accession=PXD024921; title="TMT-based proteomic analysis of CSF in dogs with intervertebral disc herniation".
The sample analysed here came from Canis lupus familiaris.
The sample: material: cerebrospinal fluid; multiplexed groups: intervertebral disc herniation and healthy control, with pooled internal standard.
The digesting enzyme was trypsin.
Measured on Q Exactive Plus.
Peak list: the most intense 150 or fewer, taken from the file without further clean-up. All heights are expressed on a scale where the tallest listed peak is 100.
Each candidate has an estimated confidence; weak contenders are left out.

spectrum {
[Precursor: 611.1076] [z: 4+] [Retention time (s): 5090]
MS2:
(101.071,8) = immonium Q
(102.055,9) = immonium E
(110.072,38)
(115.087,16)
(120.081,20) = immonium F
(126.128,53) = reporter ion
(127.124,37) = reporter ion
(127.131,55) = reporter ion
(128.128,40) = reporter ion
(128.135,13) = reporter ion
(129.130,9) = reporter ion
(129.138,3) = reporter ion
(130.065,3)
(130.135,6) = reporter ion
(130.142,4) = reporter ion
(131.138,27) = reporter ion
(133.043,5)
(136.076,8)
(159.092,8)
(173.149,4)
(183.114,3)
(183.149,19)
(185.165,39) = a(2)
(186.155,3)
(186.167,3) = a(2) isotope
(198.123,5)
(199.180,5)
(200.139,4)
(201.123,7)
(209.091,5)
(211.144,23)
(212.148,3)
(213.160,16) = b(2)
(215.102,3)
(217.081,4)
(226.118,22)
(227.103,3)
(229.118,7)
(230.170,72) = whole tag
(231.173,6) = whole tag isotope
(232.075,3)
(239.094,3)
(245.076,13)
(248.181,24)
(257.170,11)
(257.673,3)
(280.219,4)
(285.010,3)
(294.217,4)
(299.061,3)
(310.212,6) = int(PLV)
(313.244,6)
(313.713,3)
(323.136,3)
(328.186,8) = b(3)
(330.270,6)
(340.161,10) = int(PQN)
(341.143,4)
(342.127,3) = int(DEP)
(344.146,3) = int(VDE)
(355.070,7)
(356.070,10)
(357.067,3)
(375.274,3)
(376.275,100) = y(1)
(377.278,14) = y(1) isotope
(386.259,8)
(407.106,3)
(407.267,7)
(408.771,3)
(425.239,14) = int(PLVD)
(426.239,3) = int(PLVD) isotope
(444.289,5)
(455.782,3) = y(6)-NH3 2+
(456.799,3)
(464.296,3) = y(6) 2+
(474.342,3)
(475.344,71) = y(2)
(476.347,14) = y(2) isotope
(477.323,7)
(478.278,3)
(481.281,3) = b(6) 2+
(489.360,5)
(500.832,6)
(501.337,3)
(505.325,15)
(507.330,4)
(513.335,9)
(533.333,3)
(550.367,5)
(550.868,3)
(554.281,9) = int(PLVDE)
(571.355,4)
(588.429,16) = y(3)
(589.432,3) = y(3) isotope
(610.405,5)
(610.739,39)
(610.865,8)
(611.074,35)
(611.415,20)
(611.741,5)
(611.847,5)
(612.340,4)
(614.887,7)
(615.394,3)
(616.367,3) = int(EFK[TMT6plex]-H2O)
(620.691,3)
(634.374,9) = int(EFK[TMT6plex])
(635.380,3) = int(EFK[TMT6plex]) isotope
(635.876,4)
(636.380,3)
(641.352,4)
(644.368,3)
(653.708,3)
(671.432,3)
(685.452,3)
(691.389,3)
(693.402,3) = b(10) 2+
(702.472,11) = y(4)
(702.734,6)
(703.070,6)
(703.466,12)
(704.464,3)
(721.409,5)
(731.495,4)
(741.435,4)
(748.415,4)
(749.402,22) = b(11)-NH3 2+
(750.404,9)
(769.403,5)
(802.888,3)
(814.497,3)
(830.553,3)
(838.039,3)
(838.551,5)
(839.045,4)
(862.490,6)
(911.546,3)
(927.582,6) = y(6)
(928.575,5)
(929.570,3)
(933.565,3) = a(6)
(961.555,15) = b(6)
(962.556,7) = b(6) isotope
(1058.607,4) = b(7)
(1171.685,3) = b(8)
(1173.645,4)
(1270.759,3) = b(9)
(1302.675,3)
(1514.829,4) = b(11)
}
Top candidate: VLDEFK[TMT6plex]PLVDEPQNLVK[TMT6plex]
Confidence: 0.99
Also possible: nothing close
Mods: a TMT 6/10/11-plex tag on K6 and a TMT 6/10/11-plex tag on K17
Chemical formula: C107[13C]8H187N23[15N]2O32
Theoretical neutral mass: 2440.3983 Da
Matched intensity: 54%
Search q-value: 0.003
Order not shown by the fragments: V1-L2, E4-K6, P12-Q13